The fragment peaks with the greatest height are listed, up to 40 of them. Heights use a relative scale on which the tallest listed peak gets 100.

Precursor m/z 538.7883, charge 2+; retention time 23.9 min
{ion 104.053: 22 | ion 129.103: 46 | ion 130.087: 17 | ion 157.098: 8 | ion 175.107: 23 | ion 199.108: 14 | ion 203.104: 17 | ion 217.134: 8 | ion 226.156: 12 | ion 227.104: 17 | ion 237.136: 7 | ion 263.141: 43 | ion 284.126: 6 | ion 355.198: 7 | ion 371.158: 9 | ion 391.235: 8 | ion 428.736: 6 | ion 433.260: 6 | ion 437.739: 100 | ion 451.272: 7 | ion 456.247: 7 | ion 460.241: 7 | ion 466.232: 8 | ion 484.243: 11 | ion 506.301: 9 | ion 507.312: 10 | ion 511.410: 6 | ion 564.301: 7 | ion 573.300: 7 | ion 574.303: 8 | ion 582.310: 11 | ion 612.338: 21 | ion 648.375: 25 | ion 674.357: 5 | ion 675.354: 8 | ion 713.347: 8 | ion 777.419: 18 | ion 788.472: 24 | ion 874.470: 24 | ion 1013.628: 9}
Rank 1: TTPEGSIKPF (0.99)
Elemental formula: C49H77N11O16; Error: +6.6 ppm; Explained intensity: 59%; Protein match: Adenylyl-sulfate reductase subunit beta (aprB, A0A4P6HNY9); Residues: 106-115; Precursor neutral mass: 1075.562 Da; Order taken from the database: G5-I7
Ion assignments: 437.739 = y8²⁺; 263.141 = y2; 648.375 = y6; 874.470 = y8; 175.107 = a2; 612.338 = internal-PEGSIK; 777.419 = y7; 203.104 = b2; 227.104 = internal-PE; 199.108 = internal-TP; 226.156 = internal-KP; 484.243 = internal-PEGSI; 371.158 = internal-PEGS; 391.235 = y3; 456.247 = b9²⁺; 284.126 = internal-PEG; 428.736 = y8-H2O²⁺

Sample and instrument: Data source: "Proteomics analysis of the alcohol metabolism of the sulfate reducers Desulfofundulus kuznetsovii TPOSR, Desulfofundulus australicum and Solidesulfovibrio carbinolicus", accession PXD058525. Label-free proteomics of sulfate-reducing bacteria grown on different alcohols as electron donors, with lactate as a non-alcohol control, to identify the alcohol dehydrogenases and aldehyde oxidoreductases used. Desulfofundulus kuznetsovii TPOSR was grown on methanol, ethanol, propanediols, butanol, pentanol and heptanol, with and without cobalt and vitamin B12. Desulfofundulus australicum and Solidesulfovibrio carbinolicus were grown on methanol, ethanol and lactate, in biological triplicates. Recorded for this sample: material: cells; genotype: wild type; treatment: electron donor: methanol; dose: 20 mM; medium: sulfate basal medium with cobalt and vitamin B12; time: mid-exponential phase. The peptides come from proteins digested with trypsin. Data were collected with HCD fragmentation on Orbitrap Exploris 480.